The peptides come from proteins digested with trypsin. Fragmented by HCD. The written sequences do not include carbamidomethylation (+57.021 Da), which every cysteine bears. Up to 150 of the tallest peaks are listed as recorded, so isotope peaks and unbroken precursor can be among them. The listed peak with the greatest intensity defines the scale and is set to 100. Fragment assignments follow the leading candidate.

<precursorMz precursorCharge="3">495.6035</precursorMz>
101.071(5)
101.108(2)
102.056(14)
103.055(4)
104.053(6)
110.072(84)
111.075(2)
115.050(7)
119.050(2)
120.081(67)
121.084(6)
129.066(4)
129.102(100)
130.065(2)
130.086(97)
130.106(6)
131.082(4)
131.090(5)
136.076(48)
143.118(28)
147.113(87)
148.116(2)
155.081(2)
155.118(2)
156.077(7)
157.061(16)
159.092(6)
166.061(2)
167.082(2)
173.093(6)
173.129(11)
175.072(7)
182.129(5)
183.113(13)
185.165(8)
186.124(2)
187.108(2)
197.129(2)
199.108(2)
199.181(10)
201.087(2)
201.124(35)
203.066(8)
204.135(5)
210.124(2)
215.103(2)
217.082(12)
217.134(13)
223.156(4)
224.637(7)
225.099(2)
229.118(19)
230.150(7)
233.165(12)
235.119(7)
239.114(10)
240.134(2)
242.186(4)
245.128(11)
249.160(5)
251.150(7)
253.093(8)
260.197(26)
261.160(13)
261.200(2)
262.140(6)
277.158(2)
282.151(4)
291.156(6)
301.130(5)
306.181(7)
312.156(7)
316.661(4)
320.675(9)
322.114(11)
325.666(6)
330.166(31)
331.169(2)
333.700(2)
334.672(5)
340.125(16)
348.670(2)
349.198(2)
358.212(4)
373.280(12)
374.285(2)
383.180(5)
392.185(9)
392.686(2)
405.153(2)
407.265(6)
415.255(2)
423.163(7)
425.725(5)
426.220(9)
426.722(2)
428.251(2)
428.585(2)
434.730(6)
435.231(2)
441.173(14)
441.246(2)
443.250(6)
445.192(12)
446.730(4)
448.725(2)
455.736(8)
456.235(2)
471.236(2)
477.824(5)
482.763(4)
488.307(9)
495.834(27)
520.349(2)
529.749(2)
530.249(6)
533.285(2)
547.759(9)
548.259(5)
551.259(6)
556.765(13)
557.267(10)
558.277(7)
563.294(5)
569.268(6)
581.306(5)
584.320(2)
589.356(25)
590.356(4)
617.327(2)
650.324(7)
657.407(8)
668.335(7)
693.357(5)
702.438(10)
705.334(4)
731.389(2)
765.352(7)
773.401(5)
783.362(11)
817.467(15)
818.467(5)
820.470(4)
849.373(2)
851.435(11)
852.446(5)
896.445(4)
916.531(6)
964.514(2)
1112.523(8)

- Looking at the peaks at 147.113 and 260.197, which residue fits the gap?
  Taking the difference yields 113.084, in agreement with leucine or isoleucine (L/I), residue mass 113.084.

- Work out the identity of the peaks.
  y1 +K: 147.113
y2 +I: 260.197
y3 +L: 373.280
y4 +D: 488.307
y5 +T: 589.356
y6 +I: 702.438
y7 +D: 817.467
y8 +V: 916.531
y11+++ +HTK: 428.251
b2 +SD: 203.066
b3 +H: 340.125
b4 +T: 441.173
b5 +K: 569.268
b6 +V: 668.335
b6++: 334.672
b7 +D: 783.362
b7++: 392.185
b8 +I: 896.445
b8++: 448.725
b10 +TD: 1112.523
b10++: 556.765
y1-H2O: 129.102
y1-NH3: 130.086
y2-H2O: 242.186
b3-H2O: 322.114
b4-H2O: 423.163
b5-H2O: 551.259
b6-H2O: 650.324
b6-H2O++: 325.666
b7-H2O: 765.352
b7-H2O++: 383.180
b10-H2O++: 547.759
a2: 175.072
int. VD-CO: 187.108
int. DI-CO: 201.124
int. VD: 215.103
int. TD: 217.082
int. DH-CO: 225.099
int. DI: 229.118
int. TK: 230.150
int. HT: 239.114
int. DH: 253.093
int. DIT-H2O: 312.156
int. DIT: 330.166
int. ITDL: 443.250
int. DITD: 445.192
immonium K: 101.108
immonium H: 110.072
immonium H isotope: 111.075
y1-H2O isotope: 130.106
y1-NH3 isotope: 131.090
y1 isotope: 148.116
y2 isotope: 261.200
int. DIT isotope: 331.169
y3 isotope: 374.285
b7++ isotope: 392.686
y11+++ isotope: 428.585
b10-H2O++ isotope: 548.259
b10++ isotope: 557.267
y5 isotope: 590.356
y7 isotope: 818.467

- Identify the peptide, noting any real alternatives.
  {"SDHTKVDITDLIK": "almost certain"}